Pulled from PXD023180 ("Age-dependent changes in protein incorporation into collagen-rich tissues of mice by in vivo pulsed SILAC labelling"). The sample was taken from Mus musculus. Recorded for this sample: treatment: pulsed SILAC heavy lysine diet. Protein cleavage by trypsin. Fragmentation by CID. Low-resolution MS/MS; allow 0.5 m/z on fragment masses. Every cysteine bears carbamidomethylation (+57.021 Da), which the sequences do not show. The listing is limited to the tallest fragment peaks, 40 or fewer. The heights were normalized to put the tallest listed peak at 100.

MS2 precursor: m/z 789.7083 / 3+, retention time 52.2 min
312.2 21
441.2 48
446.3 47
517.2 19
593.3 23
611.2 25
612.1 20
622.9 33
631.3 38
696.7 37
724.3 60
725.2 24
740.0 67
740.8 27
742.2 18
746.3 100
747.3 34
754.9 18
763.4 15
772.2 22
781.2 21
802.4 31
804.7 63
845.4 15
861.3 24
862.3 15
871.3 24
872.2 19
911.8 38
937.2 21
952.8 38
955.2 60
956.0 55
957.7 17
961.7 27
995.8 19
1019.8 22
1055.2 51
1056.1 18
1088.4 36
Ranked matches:
1. EEAESTLQ[+0.9840]SFRQDVDNASLAR: 0.90
2. EEAESTLQSFRQ[+0.9840]DVDNASLAR: 0.05
Positional isomers that this scan does not fully resolve.
Molecular formula: C97H155N29O40 | Cleavages seen: 14 of 20 | Protein: Vimentin (Vim, P20152) | Protein positions: 197-217 | Species: Mus musculus
Matched peaks (first sequence): 746.3 (y7) | 740.0 (y13++) | 804.7 (y14++) | 955.2 (y17++) | 1055.2 (y19++) | 446.3 (y4) | 631.3 (y6) | 911.8 (y16++) | 696.7 (y12++) | 1088.4 (y10) | 747.3 (y7 isotope) | 622.9 (y11++) | 802.4 (b14-H2O++) | 961.7 (b17++) | 861.3 (y15++ or a8) | 871.3 (b8-H2O) | 1019.8 (y18++) | 312.2 (b3-H2O) | 517.2 (y5) | 995.8 (b18-H2O++) | 742.2 (b7-H2O) | 845.4 (y8)